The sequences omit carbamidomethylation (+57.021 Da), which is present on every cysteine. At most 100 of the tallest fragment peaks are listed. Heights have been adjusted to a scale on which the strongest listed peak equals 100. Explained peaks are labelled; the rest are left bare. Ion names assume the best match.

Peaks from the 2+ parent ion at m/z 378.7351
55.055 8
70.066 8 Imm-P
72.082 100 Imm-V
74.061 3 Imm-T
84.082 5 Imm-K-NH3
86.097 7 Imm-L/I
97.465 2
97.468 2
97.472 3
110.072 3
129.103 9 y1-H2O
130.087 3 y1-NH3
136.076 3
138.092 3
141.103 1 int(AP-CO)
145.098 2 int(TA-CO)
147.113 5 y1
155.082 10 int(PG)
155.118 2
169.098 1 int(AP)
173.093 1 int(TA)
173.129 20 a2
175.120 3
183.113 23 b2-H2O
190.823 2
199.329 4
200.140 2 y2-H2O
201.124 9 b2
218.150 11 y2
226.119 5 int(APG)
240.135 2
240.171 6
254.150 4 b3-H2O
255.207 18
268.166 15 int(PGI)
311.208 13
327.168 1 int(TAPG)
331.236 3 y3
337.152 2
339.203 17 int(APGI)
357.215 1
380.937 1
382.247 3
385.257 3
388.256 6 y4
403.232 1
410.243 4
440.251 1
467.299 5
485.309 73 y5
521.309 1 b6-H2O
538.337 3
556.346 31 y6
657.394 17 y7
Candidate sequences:
* VTAPGIAK 99%
PTMs: none
Monoisotopic mass: 755.4541 Da
Mass error: +2.0 ppm
Intensity explained: 80%
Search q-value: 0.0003
Source protein: Sulfide dehydrogenase subunit beta (sudB, A0A0B7GTU7)

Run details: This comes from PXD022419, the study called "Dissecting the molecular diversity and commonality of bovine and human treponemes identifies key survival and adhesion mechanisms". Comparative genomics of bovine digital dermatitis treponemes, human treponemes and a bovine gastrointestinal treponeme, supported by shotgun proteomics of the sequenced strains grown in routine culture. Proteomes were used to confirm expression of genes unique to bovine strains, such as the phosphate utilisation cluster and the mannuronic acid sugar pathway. Sample conditions: organism: Treponema phagedenis; material: cell pellet. Digestion was done with trypsin. The instrument was Q Exactive.